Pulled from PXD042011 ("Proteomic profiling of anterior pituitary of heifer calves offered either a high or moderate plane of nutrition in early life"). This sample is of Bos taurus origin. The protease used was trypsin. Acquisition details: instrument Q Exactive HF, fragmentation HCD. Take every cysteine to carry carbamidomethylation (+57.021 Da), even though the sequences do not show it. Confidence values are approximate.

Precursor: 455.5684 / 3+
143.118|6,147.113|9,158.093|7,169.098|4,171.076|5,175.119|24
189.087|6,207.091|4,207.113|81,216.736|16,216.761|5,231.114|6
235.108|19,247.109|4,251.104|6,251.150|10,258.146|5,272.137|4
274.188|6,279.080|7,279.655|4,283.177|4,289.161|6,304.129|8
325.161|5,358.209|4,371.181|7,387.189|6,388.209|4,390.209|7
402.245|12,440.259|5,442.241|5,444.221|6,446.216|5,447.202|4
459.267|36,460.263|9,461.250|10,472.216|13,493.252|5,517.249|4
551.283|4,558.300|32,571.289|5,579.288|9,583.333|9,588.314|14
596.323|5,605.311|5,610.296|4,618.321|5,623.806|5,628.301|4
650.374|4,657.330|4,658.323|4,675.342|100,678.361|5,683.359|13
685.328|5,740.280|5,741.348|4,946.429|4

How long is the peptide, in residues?
The peptide has 13 residues.

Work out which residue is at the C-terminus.
R, that is, arginine.

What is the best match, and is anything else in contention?
LHAAEGVEPASQR
ID confidence: confident, 99%

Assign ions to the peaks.
558.30 y5; 175.12 y1; 251.15 b2; 461.25 y4; 579.29 b6; 390.21 y3; 158.09 y1-NH3; 444.22 y4-NH3; 678.36 b7; 279.66 y5(2+)
Probably co-isolated: RGLQQVSGHGGLR [z=3] - 402.25 y4; 583.33 b5; 596.32 y6; 683.36 y7